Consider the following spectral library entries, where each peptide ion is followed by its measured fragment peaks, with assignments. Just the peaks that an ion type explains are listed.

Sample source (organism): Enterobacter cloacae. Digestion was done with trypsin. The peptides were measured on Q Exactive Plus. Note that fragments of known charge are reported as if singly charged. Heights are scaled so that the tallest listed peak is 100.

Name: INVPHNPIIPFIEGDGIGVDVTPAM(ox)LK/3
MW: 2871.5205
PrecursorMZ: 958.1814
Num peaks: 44
217.134 11 internal PF-CO
228.135 9 b(2)
235.120 7 internal PH
243.135 4 internal IE
245.129 20 internal PF
316.132 6 internal PAM(ox)
349.163 10 internal PHN
358.214 14 internal IPF
407.234 5 y(3)
487.257 17 internal PFIE
511.326 22 y(5)-CH4SO
559.301 9 internal PHNPI
561.315 3 b(5)
575.324 63 y(5)
612.376 7 y(6)-CH4SO
659.304 19 internal PFIEGD
672.386 24 internal PHNPII
675.360 20 b(6)
676.371 38 y(6)
711.445 5 y(7)-CH4SO
772.406 8 b(7)
775.442 17 y(7)
826.472 17 y(8)-CH4SO
885.498 36 b(8)
890.467 47 y(8)
925.544 6 y(9)-CH4SO
970.587 9 a(9)
981.556 4 b(9)-NH3
982.560 46 y(10)-CH4SO
989.537 19 y(9)
998.582 99 b(9)
1046.558 100 y(10)
1095.636 9 b(10)
1159.646 6 y(11)
1216.666 12 y(12)
1242.708 29 b(11)
1324.716 6 y(14)-CH4SO
1331.690 6 y(13)
1355.790 12 b(12)
1388.709 19 y(14)
1484.828 6 b(13)
1517.754 7 y(15)
1713.898 8 b(16)
1713.913 16 y(17)-CH4SO
P(correct): 99%